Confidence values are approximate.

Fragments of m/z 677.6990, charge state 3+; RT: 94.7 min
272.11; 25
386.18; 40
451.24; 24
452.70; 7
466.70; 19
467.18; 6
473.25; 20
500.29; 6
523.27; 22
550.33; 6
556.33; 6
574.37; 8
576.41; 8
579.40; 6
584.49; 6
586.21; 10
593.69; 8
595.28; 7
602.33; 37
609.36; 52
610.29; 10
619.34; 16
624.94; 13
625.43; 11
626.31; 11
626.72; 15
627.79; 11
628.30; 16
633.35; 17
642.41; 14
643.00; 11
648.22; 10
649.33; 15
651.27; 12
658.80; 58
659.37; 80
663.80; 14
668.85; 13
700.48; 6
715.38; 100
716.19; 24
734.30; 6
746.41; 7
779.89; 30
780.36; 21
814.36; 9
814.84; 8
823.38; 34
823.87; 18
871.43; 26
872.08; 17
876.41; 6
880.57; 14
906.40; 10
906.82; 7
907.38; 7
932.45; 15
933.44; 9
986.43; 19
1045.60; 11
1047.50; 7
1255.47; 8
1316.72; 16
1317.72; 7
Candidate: [TMTpro]-GIVDGWIDGVIESNPR (0.99)
Mods: a TMTpro tag on the N-terminus
Theoretical neutral mass: 2030.0757 Da
Mass error: -0.3 ppm
Explained intensity: 54%
Backbone bonds with an ion: 11 of 15
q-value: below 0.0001
Source protein: Ribose ABC transport system, periplasmic ribose-binding protein RbsB (KY5_7372c, A0A291QKP0)
Species: Streptomyces formicae
Observed mass: 2030.075 Da
Residues whose order the peaks leave open: G1-V3, D4-G5, P15-R16
Annotated peaks:
y2	272.11
y3	386.18
y4	473.25
b7++	523.27
y10++	550.33
b3-H2O	556.33
b3	574.37
y5	602.33
b9++	609.36
b10++	658.80
y6	715.38
y6 13C	716.19
b5	746.41
b12++	779.89
y7	814.36
b13++	823.38
y8	871.43
b14++	880.57
b6	932.45
b6 13C	933.44
y9	986.43
b7	1045.60
b10	1316.72
b10 13C	1317.72

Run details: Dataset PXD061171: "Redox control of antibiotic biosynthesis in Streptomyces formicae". organism=Streptomyces formicae. Sample conditions: material: whole-cell biomass; medium: SFM agar; time: 5 days growth. The protein sample was treated with trypsin for digestion. The instrument in this experiment was Orbitrap Eclipse; ions were fragmented by CID. Fragment m/z values are accurate only to about 0.5.